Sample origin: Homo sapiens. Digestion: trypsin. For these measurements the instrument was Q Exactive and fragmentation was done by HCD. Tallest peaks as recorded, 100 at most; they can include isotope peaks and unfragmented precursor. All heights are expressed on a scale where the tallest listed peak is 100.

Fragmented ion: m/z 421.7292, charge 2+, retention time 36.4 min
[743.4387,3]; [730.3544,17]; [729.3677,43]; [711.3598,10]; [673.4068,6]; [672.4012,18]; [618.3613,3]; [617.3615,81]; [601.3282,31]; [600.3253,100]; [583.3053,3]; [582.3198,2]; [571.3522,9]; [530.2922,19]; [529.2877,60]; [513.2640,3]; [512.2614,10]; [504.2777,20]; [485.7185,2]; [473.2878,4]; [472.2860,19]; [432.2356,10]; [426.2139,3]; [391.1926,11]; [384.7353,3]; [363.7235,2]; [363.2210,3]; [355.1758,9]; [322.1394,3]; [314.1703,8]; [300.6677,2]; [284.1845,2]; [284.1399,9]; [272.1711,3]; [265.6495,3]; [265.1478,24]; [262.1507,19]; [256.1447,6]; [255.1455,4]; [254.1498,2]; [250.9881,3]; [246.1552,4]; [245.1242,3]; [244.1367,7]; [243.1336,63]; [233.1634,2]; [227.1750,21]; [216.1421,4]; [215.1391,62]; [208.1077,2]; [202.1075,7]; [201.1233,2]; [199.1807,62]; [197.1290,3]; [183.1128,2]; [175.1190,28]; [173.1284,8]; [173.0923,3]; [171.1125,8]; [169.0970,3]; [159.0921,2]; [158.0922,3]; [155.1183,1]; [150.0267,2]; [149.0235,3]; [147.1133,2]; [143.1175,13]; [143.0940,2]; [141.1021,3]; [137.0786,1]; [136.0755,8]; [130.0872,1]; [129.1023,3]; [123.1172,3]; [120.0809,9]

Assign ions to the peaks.
141.1021 int AP-CO, 158.0922 y_1-NH3, 159.0921 imm. W, 169.0970 int AP, 175.1190 y_1, 215.1391 a_2, 216.1421 a_2 isotope, 243.1336 b_2, 244.1367 b_2 isotope, 246.1552 y_2, 256.1447 int PW-CO, 265.1478 y_4 2+, 265.6495 y_4 2+ isotope, 284.1399 int PW, 300.6677 y_5 2+, 314.1703 b_3, 355.1758 int APW, 426.2139 int APWA, 432.2356 y_3, 512.2614 y_4-NH3, 513.2640 y_4-NH3 isotope, 529.2877 y_4, 530.2922 y_4 isotope, 600.3253 y_5, 601.3282 y_5 isotope, 711.3598 y_6-H2O, 729.3677 y_6

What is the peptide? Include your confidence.
1) IEAPWAR (confidence 99%)

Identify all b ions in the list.
b2 and b3.

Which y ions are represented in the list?
y1, y2, y3, y4, y5 and y6.

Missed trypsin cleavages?
None were missed.